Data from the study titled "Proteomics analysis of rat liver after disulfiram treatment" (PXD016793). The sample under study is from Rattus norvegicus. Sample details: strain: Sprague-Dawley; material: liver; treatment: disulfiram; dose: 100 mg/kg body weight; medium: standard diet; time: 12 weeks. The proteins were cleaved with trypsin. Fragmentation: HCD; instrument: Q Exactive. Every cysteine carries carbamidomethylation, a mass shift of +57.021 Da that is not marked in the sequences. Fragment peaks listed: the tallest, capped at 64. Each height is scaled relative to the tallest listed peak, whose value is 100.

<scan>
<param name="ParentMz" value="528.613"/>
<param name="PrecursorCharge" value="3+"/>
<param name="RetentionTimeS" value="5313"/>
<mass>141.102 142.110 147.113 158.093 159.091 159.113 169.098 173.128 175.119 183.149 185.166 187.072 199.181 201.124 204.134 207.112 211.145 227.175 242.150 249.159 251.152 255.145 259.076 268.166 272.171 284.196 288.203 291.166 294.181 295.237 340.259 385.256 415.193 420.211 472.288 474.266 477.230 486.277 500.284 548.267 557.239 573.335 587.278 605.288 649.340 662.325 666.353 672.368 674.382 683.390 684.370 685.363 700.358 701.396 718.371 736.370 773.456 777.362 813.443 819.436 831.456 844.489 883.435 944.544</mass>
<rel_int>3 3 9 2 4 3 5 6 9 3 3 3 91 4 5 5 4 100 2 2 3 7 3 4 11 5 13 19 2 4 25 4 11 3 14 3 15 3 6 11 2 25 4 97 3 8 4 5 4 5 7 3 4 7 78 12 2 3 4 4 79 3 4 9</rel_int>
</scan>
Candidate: KPM[+15.9949]LYSFQTSLPR, probability 55% or KP[+15.9949]MLYSFQTSLPR, probability 20%
The fragments leave the site open.
Peak labels under the best match: 158.09: y1-NH3, 175.12: y1, 255.15: y2-NH3, 272.17: y2, 385.26: y3, 472.29: y4, 486.28: b4, 548.27: b9-NH3^2, 573.34: y5, 649.34: b5, 672.37: b6-CH4SO, 683.39: y6-H2O, 684.37: y6-NH3, 701.40: y6, 736.37: b6, 819.44: b7-CH4SO, 883.44: b7